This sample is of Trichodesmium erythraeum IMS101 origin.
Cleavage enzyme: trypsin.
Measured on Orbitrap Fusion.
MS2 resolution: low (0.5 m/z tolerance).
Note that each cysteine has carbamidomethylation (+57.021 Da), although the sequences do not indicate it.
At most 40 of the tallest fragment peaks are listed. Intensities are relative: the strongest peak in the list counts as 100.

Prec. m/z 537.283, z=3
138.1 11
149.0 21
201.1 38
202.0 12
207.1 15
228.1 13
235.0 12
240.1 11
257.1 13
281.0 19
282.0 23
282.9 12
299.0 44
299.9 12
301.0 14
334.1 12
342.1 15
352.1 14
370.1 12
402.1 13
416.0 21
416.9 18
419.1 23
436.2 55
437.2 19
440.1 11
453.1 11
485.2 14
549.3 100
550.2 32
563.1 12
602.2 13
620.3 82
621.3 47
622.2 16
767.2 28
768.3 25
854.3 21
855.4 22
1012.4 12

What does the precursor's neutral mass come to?
Multiplying (m/z − 1.00728) by 3 gives a neutral mass of 1608.827 Da.

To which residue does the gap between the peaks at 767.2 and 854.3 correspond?
Gap 87.1: serine (S), residue mass 87.0.

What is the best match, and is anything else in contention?
DLQQLSASFAINFR (0.99)

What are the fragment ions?
mz,ion
549.3,y4
620.3,y5
436.2,y3
201.1,a2
550.2,y4 iso1
767.2,y6
854.3,y7
437.2,y3 iso1
485.2,b4
602.2,y5-H2O
1012.4,y9
563.1,y10(2+)

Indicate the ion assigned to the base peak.
For m/z 549.3, the assignment is y4: the last 4 residues (INFR), charge 1+.

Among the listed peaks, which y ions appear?
y3, y4, y5, y6, y7, y9 and y10.